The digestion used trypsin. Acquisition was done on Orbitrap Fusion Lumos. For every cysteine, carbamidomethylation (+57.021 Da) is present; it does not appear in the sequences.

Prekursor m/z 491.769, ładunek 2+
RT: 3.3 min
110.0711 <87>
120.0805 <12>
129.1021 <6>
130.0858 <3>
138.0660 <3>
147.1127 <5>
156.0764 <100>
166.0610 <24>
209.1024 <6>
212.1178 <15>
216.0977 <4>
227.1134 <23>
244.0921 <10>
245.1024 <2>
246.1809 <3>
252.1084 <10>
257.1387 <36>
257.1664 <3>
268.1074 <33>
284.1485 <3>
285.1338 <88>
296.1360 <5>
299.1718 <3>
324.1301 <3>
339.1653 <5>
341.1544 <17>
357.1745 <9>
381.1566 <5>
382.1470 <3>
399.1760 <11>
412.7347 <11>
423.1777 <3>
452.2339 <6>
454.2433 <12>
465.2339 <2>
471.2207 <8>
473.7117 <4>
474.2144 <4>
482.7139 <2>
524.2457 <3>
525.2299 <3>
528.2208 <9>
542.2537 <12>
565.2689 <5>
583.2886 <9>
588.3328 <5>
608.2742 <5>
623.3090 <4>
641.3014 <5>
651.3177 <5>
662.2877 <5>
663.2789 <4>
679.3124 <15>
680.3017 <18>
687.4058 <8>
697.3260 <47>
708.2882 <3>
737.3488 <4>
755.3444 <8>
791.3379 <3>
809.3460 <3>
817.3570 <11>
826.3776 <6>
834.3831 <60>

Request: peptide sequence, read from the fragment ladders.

Neutral mass 981.523 Da (precursor m/z 491.769, 2+).

y-ion series, C-terminus onward, starting at 19.018 (water plus a proton):
y1 147.1127: +128.0949 = K
y2 246.1809: +99.0682 = V
y ion 588.3328: +342.1519 = residues left unassigned
y ion 687.4058: +99.0730 = V
Subtracting the last y ion from MH+: 295.12 = residues left unassigned

b series, N-terminal end first, starting from the mass of a proton (1.007):
b ion 296.1360: +295.1287 = residues left unassigned
b ion 524.2457: +228.1097 = possibly D + L/I, or E + V, or M + P
b ion 623.3090: +99.0633 = V
b ion 737.3488: +114.0398 = N
MH+ - H2O - last b ion: 227.17 = possibly K + V

Joining the ladders at b 524.2457 and y 588.3328: 129.04 = E

Reading, N- to C-terminus: (295.1287 Da)VEVNVK (unresolved stretches are given as masses).

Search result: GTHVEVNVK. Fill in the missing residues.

GTH weighs 295.128, for the gap of 295.1287.
Whole peptide: calculated 981.524 Da, measured 981.523.

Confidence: very high, 99%
What each peak is: 147.1127 (y1+ +K) | 246.1809 (y2+ +V) | 588.3328 (y5+ +EVN) | 687.4058 (y6+ +V) | 412.7347 (y7++ +H) | 296.1360 (b3+ +GTH) | 524.2457 (b5+ +VE) | 623.3090 (b6+ +V) | 737.3488 (b7+ +N) | 129.1021 (y1-H2O+) | 130.0858 (y1-NH3+) | 110.0711 (imm. H)